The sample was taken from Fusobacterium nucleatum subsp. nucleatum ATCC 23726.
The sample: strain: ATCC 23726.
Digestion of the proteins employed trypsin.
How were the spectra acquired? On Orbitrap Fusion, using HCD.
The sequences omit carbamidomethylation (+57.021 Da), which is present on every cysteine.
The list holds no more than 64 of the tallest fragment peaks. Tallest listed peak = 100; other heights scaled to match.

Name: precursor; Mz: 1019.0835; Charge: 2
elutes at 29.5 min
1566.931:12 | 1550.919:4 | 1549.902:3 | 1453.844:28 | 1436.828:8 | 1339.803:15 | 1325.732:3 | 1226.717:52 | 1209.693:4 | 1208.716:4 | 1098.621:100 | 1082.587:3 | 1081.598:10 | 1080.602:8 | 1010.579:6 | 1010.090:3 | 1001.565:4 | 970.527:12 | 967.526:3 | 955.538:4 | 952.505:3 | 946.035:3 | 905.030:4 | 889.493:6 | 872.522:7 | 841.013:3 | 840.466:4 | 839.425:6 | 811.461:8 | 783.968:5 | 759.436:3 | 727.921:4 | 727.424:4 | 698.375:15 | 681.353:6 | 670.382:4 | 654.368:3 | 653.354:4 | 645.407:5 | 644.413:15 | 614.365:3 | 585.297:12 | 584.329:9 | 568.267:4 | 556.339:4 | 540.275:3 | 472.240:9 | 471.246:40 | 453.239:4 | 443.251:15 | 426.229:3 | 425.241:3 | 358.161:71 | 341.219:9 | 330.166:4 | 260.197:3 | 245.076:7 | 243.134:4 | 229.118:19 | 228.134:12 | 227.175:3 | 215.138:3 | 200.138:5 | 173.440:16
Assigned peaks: y2 +IK at 260.197 | y5 +RVE at 644.413 | y6 +D at 759.436 | y7 +I at 872.522 | y8 +E at 1001.565 | y9 +P at 1098.621 | y10 +K at 1226.717 | y11 +I at 1339.803 | y12 +N at 1453.844 | y12^2+ at 727.424 | y13 +I at 1566.931 | y13^2+ at 783.968 | y15^2+ +EI at 905.030 | b2 +ID at 229.118 | b3 +E at 358.161 | b4 +I at 471.246 | b5 +I at 584.329 | b6 +N at 698.375 | b7 +I at 811.461 | b15^2+ at 889.493 | b16^2+ +I at 946.035 | y9-18 at 1080.602 | y9-17 at 1081.598 | y10-18 at 1208.716 | y10-17 at 1209.693 | y12-17 at 1436.828 | y13-17 at 1549.902 | b4-18 at 453.239 | b6-17 at 681.353 | a3 at 330.166 | a4 at 443.251 | a5 at 556.339 | a6 at 670.382 | parent-18^2+ at 1010.090 | parent-17^2+ at 1010.579 | IN-28 internal at 200.138 | EI-28 internal at 215.138 | II internal at 227.175 | IN internal at 228.134 | EI internal at 243.134 | DE internal at 245.076 | IIN internal at 341.219 | y12^2+ 13C at 727.921
Putative IDs:
- IDEIINIKPEIDRVEIK [confident, 99%]
Molecular formula: C91H157N23O29
Mass error: +0.3 ppm
Cleavages seen: 13 of 16
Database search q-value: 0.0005
Protein match: L-erythro-3,5-diaminohexanoate dehydrogenase (kdd, Q8RHX3)
Location: 126-142
Protein's organism: Fusobacterium nucleatum
Observed mass: 2036.152 Da